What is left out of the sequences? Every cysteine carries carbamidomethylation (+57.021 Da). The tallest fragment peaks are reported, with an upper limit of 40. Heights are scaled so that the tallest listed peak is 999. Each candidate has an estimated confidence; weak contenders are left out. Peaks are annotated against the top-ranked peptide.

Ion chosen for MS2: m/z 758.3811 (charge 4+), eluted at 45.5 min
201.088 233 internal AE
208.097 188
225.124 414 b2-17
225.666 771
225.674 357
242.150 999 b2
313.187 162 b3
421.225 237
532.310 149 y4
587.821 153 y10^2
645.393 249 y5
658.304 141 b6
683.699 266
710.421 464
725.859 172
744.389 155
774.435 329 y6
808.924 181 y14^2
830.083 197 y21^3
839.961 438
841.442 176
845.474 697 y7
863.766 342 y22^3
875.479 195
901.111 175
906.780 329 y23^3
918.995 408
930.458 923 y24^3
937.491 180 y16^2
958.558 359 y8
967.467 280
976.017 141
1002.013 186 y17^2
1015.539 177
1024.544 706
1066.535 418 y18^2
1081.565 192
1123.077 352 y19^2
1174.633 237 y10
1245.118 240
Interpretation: LQAETDQLEEEKAELESEIAELQKEK, 99%
Chemical formula: C128H212N32O52
Monoisotopic mass: 3029.4928 Da
Precursor error: +0.8 ppm
Explained intensity: 56%
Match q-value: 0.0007
Organism: Homo sapiens
Neutral mass: 3029.495 Da
Order not fixed by the main ion series: L1-Q2, E11-K12, A13-E16, S17-E18, Q23-K26

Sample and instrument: Proteolytic enzyme: trypsin. Fragmentation: HCD; instrument: Orbitrap Exploris 480.